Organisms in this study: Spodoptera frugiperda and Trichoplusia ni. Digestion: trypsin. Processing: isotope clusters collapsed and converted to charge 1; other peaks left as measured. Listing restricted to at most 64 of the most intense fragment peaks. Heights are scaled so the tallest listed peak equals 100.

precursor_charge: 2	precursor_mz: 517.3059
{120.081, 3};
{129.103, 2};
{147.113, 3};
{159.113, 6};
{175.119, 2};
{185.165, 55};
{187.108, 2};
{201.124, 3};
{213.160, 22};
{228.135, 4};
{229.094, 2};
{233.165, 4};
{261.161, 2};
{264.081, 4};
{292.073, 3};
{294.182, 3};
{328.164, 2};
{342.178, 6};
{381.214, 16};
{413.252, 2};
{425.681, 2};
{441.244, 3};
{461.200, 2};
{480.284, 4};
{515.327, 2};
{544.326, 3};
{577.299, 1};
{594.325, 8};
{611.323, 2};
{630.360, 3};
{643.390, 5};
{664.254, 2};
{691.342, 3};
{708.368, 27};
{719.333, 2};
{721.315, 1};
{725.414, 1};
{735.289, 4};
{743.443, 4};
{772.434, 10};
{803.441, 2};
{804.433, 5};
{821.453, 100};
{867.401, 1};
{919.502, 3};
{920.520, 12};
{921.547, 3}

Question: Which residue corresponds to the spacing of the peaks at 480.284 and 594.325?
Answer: The peaks are 114.041 apart, matching asparagine (N) with residue mass 114.043.

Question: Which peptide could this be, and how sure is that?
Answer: LVLNNVSFK
Reliability: 0.99

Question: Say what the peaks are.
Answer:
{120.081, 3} [imm(F)];
{129.103, 2} [y1-H2O];
{147.113, 3} [y1];
{159.113, 6} [VS-CO internal];
{175.119, 2} [?];
{185.165, 55} [a2];
{187.108, 2} [VS internal];
{201.124, 3} [?];
{213.160, 22} [b2];
{228.135, 4} [LN internal];
{229.094, 2} [NN internal];
{233.165, 4} [?];
{261.161, 2} [?];
{264.081, 4} [?];
{292.073, 3} [?];
{294.182, 3} [y2];
{328.164, 2} [NNV internal];
{342.178, 6} [LNN internal];
{381.214, 16} [y3];
{413.252, 2} [?];
{425.681, 2} [?];
{441.244, 3} [VLNN internal];
{461.200, 2} [?];
{480.284, 4} [y4];
{515.327, 2} [?];
{544.326, 3} [?];
{577.299, 1} [y5-NH3];
{594.325, 8} [y5];
{611.323, 2} [?];
{630.360, 3} [?];
{643.390, 5} [?];
{664.254, 2} [?];
{691.342, 3} [y6-NH3];
{708.368, 27} [y6];
{719.333, 2} [?];
{721.315, 1} [?];
{725.414, 1} [?];
{735.289, 4} [?];
{743.443, 4} [?];
{772.434, 10} [?];
{803.441, 2} [y7-H2O];
{804.433, 5} [y7-NH3];
{821.453, 100} [y7];
{867.401, 1} [?];
{919.502, 3} [?];
{920.520, 12} [y8];
{921.547, 3} [?]